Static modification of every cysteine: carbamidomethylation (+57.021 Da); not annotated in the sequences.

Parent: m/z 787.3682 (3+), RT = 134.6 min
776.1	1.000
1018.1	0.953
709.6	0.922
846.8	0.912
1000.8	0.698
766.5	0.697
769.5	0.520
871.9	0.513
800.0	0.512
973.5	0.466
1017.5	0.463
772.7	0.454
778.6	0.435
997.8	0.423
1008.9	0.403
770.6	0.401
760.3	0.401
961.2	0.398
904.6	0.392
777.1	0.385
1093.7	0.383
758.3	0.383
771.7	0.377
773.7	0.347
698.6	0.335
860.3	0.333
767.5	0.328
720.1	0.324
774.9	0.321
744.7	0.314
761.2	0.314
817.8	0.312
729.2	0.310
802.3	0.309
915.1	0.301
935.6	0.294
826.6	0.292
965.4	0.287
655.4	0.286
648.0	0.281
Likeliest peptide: YYILRPEVMETYM[Oxidation]YMWR
How sure: high
Not ruled out: YYILRPEVMETYMYM[Oxidation]WR (very low)
Formula: C110H158N24O28S3 | Mass error: -0.5 ppm | Intensity explained: 25% | Organism: Homo sapiens
Ion assignments for the first candidate:
- y4, 655.4
- y5, 802.3
- y6, 965.4
- y12^2, 826.6
- y13^2, 904.6
- y14^2, 961.2
- y15^2, 1017.5
- b7, 935.6
- b10^2, 648.0
- b11^2, 698.6
- b15^2, 1000.8
- b16^2, 1093.7

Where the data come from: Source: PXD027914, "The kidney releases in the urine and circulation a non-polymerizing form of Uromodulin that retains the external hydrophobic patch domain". Material from Homo sapiens was analysed. The sample: method: Orbitrap Fusion Lumos, trypsin digest, CID. The digest was prepared with trypsin. Fragmentation method: CID. Fragment masses are of low resolution, good to about 0.5 m/z.